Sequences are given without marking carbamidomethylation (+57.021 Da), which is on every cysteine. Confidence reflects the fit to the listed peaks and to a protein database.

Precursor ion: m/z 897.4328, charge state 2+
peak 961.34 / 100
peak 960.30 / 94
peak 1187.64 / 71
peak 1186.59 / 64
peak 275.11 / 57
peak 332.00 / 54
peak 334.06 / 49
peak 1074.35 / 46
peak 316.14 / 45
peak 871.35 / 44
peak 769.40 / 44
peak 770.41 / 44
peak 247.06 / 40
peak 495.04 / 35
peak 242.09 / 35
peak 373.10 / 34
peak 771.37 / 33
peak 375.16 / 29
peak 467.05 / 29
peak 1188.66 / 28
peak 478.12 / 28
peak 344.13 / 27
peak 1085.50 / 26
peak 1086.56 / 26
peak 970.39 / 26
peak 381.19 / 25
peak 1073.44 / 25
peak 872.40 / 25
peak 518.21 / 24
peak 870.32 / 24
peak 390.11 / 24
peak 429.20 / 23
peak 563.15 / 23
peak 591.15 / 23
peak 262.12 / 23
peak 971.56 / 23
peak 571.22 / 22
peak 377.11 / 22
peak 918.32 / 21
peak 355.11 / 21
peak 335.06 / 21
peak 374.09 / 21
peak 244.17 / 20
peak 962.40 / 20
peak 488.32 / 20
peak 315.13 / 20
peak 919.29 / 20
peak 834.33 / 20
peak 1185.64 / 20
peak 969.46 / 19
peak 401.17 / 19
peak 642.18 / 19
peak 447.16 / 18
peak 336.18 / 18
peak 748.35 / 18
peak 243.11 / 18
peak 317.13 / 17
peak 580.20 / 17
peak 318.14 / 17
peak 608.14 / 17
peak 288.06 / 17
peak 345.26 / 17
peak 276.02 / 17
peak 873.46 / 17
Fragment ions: a2 at 247.06; y2 at 262.12; b2 at 275.11; b3-NH3 at 315.13; b3 at 332.00; y4 at 390.11; a4 at 467.05; b4-NH3 at 478.12; b4 at 495.04; y5 at 518.21; a5 at 580.20; b5-NH3 at 591.15; b5 at 608.14; y7 at 748.35; b7 at 834.33; y9 at 960.30; y10 at 1073.44; y11 at 1186.59
Possible identities:
1. NCGYLLIPDMVQAGDK: 0.99
Mods: only the fixed ones | Precursor error: +1.3 ppm | Share of listed intensity explained: 32% | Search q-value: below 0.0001 | Organism: Bacillus subtilis

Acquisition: The sample comes from Bacillus subtilis subsp. subtilis NCIB 3610 = ATCC 6051 = DSM 10. The digest was prepared with trypsin. Fragmentation was carried out by HCD. Fragment m/z values are accurate only to about 0.5.